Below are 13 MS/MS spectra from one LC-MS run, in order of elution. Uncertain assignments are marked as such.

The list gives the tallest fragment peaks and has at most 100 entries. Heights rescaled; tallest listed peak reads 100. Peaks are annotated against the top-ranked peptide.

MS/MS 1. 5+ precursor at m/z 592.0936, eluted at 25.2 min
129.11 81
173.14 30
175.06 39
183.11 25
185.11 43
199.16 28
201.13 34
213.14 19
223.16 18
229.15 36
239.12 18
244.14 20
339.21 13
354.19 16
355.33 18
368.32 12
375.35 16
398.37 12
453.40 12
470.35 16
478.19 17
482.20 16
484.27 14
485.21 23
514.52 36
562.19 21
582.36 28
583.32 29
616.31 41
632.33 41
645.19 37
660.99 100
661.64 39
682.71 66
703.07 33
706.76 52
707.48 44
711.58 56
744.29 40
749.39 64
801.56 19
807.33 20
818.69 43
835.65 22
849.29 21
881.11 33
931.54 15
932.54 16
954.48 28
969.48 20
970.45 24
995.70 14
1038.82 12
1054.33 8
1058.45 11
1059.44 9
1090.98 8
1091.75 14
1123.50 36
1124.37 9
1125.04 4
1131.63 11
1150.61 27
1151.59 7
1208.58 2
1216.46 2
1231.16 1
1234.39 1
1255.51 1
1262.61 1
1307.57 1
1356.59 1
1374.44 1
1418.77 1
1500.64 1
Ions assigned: y1 175.06; y3 453.40; y4 582.36; y8 1058.45; y14²⁺ 931.54; y15²⁺ 995.70; y16²⁺ 1038.82; y22³⁺ 881.11; b2 229.15; b5 470.35; b6 583.32; b10²⁺ 484.27; b13²⁺ 661.64; a2 201.13; b7 or y5 711.58; y18³⁺ or b20³⁺ 749.39; y18²⁺ or b20²⁺ 1123.50; y8 isotope 1059.44
Likeliest peptide: IDSPGLKPASQQVYRKEPYSEEMM[Oxidation]R via the M+1 peak (50%); else IDSPGLKPASQQVYRKEPYSEEM[Oxidation]MR via the M+1 peak (45%)
Too few site-determining ions to place the modification firmly.
Observed mass: 2955.432 Da (M+1 peak)

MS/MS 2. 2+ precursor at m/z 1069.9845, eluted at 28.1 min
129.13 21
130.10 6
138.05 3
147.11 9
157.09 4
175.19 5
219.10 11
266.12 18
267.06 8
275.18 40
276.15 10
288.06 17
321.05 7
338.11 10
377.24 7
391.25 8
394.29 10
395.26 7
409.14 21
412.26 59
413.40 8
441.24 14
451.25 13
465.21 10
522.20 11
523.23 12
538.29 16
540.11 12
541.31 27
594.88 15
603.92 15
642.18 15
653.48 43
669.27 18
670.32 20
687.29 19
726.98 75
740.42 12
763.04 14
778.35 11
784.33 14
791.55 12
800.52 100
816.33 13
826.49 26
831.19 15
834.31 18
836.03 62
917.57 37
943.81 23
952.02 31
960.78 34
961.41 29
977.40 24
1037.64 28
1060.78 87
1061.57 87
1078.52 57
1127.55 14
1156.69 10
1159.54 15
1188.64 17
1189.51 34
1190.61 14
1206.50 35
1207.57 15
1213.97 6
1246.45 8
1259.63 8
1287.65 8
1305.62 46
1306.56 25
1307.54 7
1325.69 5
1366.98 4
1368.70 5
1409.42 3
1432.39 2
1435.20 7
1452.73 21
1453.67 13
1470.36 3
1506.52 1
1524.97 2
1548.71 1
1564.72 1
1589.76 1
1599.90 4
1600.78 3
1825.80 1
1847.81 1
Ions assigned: y1 147.11; y2 275.18; y3 412.26; y4 541.31; y5 670.32; y6 826.49; y7 977.40; y8 1078.52; y9 1206.50; y9²⁺ 603.92; y10 1305.62; y10²⁺ 653.48; y11 1452.73; y11²⁺ 726.98; y12 1599.90; y12²⁺ 800.52; y13²⁺ 836.03; y14²⁺ 917.57; y15²⁺ 960.78; b2 219.10; b6 687.29; b7 834.31; y1-H2O 129.13; y3-H2O 394.29; y9-H2O 1188.64; y9-NH3 1189.51; y9-H2O²⁺ 594.88; y10-H2O 1287.65; y15-H2O²⁺ 952.02; b3-H2O 288.06; b4-H2O 451.25; b5-H2O 522.20; b6-H2O 669.27; b7-H2O 816.33; b15-NH3 1847.81; a4 441.24; y4-H2O or b5-NH3 523.23; b5 or y8²⁺ 540.11; y12-H2O²⁺ or b13-NH3²⁺ 791.55; p-H2O²⁺ 1060.78; y3 isotope 413.40; y9-NH3 isotope 1190.61; y9 isotope 1207.57; y10 isotope 1306.56; y11 isotope 1453.67; y12 isotope 1600.78
Likeliest peptide: MSSYAFFVQTC[Trioxidation]REEHKK (90%)
Mods: trioxidation on C11
Observed mass: 2137.954 Da

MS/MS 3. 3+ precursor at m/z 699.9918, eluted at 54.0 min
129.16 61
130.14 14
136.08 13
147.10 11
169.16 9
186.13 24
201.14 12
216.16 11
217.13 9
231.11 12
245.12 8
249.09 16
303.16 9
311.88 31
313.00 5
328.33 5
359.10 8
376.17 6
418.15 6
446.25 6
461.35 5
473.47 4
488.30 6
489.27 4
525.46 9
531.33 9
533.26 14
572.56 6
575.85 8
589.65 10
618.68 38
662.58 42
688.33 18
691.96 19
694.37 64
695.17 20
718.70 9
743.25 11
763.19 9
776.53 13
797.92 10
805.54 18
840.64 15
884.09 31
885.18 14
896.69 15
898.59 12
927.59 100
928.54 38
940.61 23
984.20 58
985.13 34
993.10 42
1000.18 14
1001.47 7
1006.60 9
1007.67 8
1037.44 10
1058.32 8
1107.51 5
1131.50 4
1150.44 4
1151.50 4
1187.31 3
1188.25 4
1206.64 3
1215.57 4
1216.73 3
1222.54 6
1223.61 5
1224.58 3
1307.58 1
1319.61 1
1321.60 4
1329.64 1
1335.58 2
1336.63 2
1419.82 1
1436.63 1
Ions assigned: y1 147.10; y3 303.16; y4 418.15; y10²⁺ 531.33; y13 1436.63; y13²⁺ 718.70; b5 662.58; b8 1037.44; b9 1150.44; b9²⁺ 575.85; b15²⁺ 898.59; y1-H2O 129.16; y2-H2O 186.13; y5 or b4 533.26; p-H2O³⁺ 694.37
Likeliest peptide: QFRTEMEDLMSS[Dehydrated]KDDVGK (35%); else QFRTEMEDLMS[Dehydrated]SKDDVGK (35%)
Too few site-determining ions to place the modification firmly.
Observed mass: 2096.954 Da

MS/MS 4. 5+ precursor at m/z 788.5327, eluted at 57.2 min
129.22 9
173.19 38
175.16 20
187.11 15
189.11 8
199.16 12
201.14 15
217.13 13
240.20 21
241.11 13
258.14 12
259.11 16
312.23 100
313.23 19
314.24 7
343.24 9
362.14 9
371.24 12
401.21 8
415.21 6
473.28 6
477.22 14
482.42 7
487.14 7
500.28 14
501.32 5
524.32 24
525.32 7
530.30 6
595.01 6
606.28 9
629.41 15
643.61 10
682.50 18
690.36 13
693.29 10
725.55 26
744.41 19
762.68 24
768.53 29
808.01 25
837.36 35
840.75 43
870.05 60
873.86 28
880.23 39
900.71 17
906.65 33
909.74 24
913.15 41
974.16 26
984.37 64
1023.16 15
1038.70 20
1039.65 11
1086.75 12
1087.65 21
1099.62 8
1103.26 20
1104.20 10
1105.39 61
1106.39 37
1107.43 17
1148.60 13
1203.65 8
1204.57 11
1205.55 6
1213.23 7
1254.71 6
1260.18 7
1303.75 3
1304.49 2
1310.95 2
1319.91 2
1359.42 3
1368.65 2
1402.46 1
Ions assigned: y1 175.16; y2 312.23; y4 524.32; y10²⁺ 643.61; y16²⁺ 1023.16; y16³⁺ 682.50; y17²⁺ 1087.65; y17³⁺ 725.55; y18³⁺ 768.53; y20²⁺ 1260.18; y20³⁺ 840.75; y21²⁺ 1303.75; b2 187.11; b3 258.14; b4 371.24; b5 500.28; b6 629.41; b7 744.41; b10 1105.39; b11 1204.57; y6-H3PO4 690.36; y8-H3PO4²⁺ 473.28; y15-H3PO4²⁺ 909.74; y16-H3PO4²⁺ 974.16; y17-H3PO4²⁺ 1038.70; y18-H3PO4²⁺ 1103.26; b3-H2O 240.20; b5-H2O 482.42; b13-H2O 1402.46; a4 343.24; b5 isotope 501.32; y4 isotope 525.32; b10 isotope 1106.39; b11 isotope 1205.55
Likeliest peptide: VSALEEDMDDVESSEEEEEEDEKLERVPS[Phospho]PDHR (95%)
Mods: phosphorylation on S29
Observed mass: 3937.627 Da

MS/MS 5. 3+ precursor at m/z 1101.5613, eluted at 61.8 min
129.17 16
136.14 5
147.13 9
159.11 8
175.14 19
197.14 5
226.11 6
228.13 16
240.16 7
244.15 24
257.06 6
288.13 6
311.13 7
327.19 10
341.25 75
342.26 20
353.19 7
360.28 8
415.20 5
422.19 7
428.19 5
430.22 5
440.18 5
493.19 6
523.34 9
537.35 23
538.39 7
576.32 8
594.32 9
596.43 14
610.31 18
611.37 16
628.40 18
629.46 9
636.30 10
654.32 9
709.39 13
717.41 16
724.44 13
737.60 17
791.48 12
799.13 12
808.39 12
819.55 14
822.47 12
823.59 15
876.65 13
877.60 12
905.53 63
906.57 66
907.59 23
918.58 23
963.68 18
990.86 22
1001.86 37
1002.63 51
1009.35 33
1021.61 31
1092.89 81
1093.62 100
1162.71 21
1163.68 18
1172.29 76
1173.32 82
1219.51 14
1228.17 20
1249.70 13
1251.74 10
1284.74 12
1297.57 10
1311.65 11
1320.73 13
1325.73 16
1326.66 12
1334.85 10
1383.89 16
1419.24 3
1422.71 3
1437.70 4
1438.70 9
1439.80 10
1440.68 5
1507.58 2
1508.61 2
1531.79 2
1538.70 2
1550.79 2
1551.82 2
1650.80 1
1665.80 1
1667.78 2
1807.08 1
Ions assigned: y1 147.13; y2 244.15; y3 341.25; y4 440.18; y5 537.35; y9 963.68; y13 1437.70; y14 1550.79; y15 1665.80; y19²⁺ 1092.89; y27²⁺ 1538.70; b2 228.13; b3 327.19; b6 654.32; b7 791.48; b14²⁺ 819.55; b17²⁺ 990.86; b21²⁺ 1228.17; b22²⁺ 1284.74; b24²⁺ 1383.89; y1-H2O 129.17; y2-H2O 226.11; y7-H2O 717.41; b5-NH3 523.34; y6 or b6-H2O 636.30; Imm-Y 136.14; y5 isotope 538.39; y14 isotope 1551.82
Likeliest peptide: INVVNNHQAKQN[Deamidated]LYDLDEDDDIVVPVPPK (35%); else INVVNNHQAKQNLYDLDEDDDIVVPVPPK via the M+1 peak (30%); else INVVNNHQAKQ[Deamidated]NLYDLDEDDDIVVPVPPK (20%); else INVVNNHQ[Deamidated]AKQNLYDLDEDDDIVVPVPPK (10%)
Observed mass: 3301.662 Da

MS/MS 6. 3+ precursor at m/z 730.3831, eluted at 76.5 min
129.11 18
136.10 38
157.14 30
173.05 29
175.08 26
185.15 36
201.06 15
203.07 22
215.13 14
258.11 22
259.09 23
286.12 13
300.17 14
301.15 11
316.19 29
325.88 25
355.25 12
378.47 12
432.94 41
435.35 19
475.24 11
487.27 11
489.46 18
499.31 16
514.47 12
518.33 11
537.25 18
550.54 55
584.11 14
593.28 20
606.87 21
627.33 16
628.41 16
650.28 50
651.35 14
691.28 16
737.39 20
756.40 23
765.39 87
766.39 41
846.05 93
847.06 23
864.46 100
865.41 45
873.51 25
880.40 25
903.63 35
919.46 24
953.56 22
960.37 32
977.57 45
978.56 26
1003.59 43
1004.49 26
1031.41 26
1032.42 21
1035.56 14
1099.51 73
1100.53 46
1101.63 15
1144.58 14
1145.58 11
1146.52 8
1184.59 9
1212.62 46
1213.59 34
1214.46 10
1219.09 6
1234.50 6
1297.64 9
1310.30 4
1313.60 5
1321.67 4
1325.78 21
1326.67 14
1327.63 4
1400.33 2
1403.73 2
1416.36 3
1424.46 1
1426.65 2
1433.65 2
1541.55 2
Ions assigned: y1 175.08; y4 537.25; y5 650.28; y5²⁺ 325.88; y6 765.39; y7 864.46; y7²⁺ 432.94; y8 977.57; y8²⁺ 489.46; y12 1433.65; y14²⁺ 846.05; b2 258.11; b4 499.31; b5 627.33; b6 756.40; b7²⁺ 435.35; b9 1099.51; b9²⁺ 550.54; b10 1212.62; b10²⁺ 606.87; b11 1325.78; y1-H2O 157.14; y2-NH3 286.12; y17-H2O²⁺ 1035.56; y5 isotope 651.35; y6 isotope 766.39; y7 isotope 865.41; y8 isotope 978.56; b9 isotope 1100.53; b10 isotope 1213.59; b11 isotope 1326.67
Likeliest peptide: TRLQQELDDLLVDLD[Dehydrated]HQR (85%)
Mods: dehydration on D15
Observed mass: 2188.127 Da

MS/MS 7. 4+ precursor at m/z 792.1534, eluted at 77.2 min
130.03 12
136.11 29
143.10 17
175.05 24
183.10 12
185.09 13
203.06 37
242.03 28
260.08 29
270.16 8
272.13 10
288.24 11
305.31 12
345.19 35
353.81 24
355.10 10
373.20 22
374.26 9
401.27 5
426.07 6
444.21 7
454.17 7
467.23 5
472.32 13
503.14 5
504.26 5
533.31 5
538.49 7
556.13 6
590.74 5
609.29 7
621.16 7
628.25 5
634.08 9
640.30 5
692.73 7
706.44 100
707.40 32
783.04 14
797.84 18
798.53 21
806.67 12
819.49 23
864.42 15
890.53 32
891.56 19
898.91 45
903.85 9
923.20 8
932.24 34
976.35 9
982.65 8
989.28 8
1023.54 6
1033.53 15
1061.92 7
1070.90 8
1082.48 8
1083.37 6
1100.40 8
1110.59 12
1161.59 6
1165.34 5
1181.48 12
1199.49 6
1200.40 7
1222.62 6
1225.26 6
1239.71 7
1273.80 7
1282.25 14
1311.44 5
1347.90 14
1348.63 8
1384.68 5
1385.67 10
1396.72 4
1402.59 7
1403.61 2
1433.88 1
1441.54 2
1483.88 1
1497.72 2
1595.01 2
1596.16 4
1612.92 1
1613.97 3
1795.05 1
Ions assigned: none made
Likeliest peptide: no reliable match
Observed mass: 3164.584 Da

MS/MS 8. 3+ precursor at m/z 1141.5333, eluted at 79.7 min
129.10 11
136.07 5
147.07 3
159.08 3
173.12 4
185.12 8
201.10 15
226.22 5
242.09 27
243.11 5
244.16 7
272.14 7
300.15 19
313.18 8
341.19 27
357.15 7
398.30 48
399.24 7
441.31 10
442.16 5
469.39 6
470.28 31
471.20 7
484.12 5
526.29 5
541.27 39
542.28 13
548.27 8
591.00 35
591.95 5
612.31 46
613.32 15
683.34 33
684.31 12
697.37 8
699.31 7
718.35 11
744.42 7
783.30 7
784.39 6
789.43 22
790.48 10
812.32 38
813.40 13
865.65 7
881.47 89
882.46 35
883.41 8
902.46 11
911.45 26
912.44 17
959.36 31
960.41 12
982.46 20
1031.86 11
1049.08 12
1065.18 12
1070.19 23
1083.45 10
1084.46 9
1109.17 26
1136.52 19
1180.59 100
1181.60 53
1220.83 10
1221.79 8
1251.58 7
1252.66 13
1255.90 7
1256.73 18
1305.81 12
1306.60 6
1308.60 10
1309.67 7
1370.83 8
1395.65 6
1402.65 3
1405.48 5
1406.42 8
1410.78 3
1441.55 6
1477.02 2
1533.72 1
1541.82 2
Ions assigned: y1 147.07; y2 244.16; y4 398.30; y5 469.39; y6 526.29; y8 697.37; y10 881.47; y10²⁺ 441.31; y12 1083.45; y13 1180.59; y13²⁺ 591.00; y14 1251.58; y15 1308.60; y16 1395.65; y22²⁺ 1070.19; y25²⁺ 1220.83; y27²⁺ 1305.81; y1-H2O 129.10; y2-H2O 226.22; b21-H2O²⁺ 1049.08; y4 isotope 399.24; y10 isotope 882.46; y12 isotope 1084.46; y13 isotope 1181.60; y15 isotope 1309.67
Likeliest peptide: [Carbamyl]-AAGVEAAAEVAATEPKMEEESGAPCVPSGNGAPGPK (85%)
Mods: carbamylation on the N-terminus
Observed mass: 3421.578 Da

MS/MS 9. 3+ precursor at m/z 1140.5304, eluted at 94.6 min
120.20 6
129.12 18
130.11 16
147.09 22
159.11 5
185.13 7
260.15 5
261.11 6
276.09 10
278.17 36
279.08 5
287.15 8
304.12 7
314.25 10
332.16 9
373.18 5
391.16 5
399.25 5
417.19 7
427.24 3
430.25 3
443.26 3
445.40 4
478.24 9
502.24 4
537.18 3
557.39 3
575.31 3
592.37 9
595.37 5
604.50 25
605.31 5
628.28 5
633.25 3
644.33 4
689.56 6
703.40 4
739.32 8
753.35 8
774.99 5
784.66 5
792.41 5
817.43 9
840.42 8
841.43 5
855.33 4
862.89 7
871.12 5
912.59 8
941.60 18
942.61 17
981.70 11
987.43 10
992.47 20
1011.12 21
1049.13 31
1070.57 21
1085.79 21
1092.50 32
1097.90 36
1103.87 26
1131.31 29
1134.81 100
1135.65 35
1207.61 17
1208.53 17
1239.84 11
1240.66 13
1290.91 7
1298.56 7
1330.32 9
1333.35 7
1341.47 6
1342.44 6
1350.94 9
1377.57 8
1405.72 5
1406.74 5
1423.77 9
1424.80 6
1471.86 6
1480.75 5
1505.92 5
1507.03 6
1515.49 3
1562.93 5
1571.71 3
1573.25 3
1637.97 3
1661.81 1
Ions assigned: none made
Likeliest peptide: unknown
Observed mass: 3418.569 Da

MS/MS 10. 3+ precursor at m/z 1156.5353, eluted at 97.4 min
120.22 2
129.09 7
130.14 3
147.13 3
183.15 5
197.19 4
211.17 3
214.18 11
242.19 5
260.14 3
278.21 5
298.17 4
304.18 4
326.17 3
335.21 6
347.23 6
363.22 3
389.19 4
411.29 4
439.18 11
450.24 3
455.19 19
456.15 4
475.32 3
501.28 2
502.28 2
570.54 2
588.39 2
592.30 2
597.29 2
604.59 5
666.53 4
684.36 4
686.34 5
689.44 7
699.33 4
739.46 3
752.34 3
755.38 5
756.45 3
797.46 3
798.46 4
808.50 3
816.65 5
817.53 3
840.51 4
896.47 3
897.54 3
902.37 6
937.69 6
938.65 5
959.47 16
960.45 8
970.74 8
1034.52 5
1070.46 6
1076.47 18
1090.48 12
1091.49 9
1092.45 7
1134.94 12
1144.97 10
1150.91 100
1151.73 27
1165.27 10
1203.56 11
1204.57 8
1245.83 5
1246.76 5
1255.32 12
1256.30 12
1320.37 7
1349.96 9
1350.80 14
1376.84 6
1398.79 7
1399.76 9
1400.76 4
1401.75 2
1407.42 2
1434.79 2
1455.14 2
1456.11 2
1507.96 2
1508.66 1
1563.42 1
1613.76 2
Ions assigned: y1 147.13; y3 335.21; y4 450.24; y5 597.29; y6 684.36; y7 755.38; y8 902.37; y9 959.47; y10 1090.48; y11 1203.56; y14²⁺ 797.46; y22²⁺ 1255.32; b2 242.19; b16²⁺ 937.69; y1-H2O 129.09; b3-NH3 326.17; b4-NH3 455.19; b6-NH3 699.33; a2 214.18; Imm-F 120.22; b4-NH3 isotope 456.15; y9 isotope 960.45; y10 isotope 1091.49; y11 isotope 1204.57
Likeliest peptide: QITEEDLEGKTEEEIEMMKLMGFASFDSTK via the M+1 peak (50%)
Observed mass: 3466.584 Da (M+1 peak)

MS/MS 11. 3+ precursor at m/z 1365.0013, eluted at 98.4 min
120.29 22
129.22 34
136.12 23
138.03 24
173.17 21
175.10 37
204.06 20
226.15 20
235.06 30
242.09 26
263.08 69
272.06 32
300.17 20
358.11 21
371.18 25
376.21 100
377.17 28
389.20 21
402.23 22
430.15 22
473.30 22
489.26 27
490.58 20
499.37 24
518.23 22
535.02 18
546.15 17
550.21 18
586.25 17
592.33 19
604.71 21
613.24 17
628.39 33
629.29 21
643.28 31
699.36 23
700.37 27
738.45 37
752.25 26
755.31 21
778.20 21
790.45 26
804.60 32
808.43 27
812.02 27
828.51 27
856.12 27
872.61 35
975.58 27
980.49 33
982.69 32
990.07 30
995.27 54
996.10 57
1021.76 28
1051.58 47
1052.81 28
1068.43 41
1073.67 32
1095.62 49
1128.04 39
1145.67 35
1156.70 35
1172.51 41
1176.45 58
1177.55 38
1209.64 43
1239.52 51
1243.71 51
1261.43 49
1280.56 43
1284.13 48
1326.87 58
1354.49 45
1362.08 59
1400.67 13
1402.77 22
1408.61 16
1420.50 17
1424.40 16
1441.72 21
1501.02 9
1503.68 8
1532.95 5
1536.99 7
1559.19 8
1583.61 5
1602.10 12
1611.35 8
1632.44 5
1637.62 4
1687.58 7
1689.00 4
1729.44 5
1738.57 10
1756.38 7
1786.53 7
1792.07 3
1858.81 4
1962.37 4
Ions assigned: y1 175.10; y2 272.06; y3 371.18; y4 499.37; y5 628.39; y6 699.36; y7 828.51; y8 975.58; y10 1209.64; y11 1280.56; y12 1408.61; y15²⁺ 872.61; y18²⁺ 1021.76; y32²⁺ 1687.58; y35²⁺ 1858.81; y35³⁺ 1239.52; b2 263.08; b3 376.21; b4 489.26; b11 1145.67; b30²⁺ 1559.19; b31²⁺ 1632.44; b3-H2O 358.11; b6-H2O 700.37; a2 235.06; b28²⁺ or b14-H2O 1441.72; Imm-Y 136.12; b3 isotope 377.17
Likeliest peptide: DFIIQTGDPTGTGRGGESIFGQLYGDQASFFEAEKVPR via the M+2 peak (90%); else DFIIQTGDPTGTGRGGESIFGQ[Deamidated]LYGDQASFFEAEKVPR via the M+1 peak (5%)
Either deamidation, or the instrument picked a heavier isotope.
Mods: none
Observed mass: 4091.982 Da (M+2 peak)

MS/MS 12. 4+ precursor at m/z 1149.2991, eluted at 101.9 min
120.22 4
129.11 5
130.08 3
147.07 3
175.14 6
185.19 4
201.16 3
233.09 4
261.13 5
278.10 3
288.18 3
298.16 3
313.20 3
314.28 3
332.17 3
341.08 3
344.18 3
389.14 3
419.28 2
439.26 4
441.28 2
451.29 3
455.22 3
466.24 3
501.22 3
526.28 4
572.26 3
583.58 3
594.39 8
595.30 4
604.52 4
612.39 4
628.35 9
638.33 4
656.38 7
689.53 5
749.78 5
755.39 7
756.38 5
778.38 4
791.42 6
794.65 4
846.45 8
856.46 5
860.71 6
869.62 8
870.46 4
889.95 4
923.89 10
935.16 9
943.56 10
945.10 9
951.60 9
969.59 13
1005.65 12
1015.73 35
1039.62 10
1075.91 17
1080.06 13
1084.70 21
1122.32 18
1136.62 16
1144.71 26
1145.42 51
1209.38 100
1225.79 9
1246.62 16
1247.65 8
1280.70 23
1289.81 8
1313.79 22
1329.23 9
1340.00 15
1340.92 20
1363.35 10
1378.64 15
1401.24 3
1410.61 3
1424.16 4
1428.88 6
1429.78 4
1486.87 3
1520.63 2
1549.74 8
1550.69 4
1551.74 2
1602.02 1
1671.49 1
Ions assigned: y1 175.14; y2 288.18; y3²⁺ 201.16; y7 846.45; y10²⁺ 594.39; y16²⁺ 945.10; y21²⁺ 1225.79; y22²⁺ 1289.81; y23²⁺ 1363.35; y24²⁺ 1428.88; y31³⁺ 1209.38; y32³⁺ 1246.62; b2 261.13; b6 656.38; b7 755.39; b8 856.46; b9 969.59; b16²⁺ 869.62; b17²⁺ 935.16; y4-NH3 441.28; y5-NH3 572.26; y8-H2O 943.56; b5-H2O 501.22; b6-H2O 638.33; b9-H2O 951.60; a2 233.09; a6 628.35; b30³⁺ or b20²⁺ 1136.62; y22-H2O²⁺ or y33³⁺ 1280.70; p-H2O⁴⁺ 1144.71
Likeliest peptide: FLSNGHVTIPGQQDKDMFQETMEAMRIMGIPEDEQMGLLR via the M+1 peak (85%)
Mods: none
Observed mass: 4593.167 Da (M+1 peak)

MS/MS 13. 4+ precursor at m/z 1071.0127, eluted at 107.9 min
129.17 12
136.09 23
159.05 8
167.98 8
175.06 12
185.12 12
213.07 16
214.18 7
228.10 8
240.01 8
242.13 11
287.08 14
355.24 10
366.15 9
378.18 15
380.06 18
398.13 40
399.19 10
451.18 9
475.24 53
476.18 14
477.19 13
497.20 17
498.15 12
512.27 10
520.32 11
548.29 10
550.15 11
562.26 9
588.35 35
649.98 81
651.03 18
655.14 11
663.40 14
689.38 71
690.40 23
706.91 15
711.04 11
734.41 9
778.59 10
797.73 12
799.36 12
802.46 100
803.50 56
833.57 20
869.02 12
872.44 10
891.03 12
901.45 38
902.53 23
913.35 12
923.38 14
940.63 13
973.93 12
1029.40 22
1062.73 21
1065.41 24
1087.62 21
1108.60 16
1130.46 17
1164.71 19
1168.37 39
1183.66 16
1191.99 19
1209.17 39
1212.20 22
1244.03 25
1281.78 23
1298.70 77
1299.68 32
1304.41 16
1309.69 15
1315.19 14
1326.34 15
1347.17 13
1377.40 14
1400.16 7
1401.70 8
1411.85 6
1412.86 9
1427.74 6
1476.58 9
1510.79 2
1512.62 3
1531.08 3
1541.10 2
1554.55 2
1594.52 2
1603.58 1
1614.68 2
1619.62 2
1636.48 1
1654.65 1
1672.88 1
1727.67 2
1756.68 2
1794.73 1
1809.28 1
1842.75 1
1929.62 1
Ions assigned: y1 175.06; y4 475.24; y5 588.35; y6 689.38; y7 802.46; y8 901.45; y12 1298.70; y12²⁺ 649.98; y13 1411.85; y21²⁺ 1168.37; y25²⁺ 1326.34; b3 380.06; b5 550.15; b6 663.40; b18²⁺ 973.93; y2-NH3 287.08; y11-H2O 1183.66; b13-NH3 1512.62; b21-H2O²⁺ 1108.60; y8²⁺ or a4 451.18; Imm-Y 136.09; y4 isotope 476.18; y6 isotope 690.40; y7 isotope 803.50; y8 isotope 902.53; y12 isotope 1299.68
Likeliest peptide: LCYVALDFEQEM[Oxidation]ATAASSSSLEKSYELPDGQVITIGNER (40%)
Observed mass: 4280.022 Da

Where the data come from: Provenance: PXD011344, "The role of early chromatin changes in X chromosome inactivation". organism=Mus musculus. Sample conditions: strain: TX1072 female embryonic stem cell line or derived clone; material: embryonic stem cell nuclear extract; extract: anti-FLAG immunoprecipitation, on-bead digest. The proteins had been digested by trypsin. MS instrument: Orbitrap Fusion | fragmentation: HCD. Fragments were measured at unit resolution, so match them within 0.5 m/z.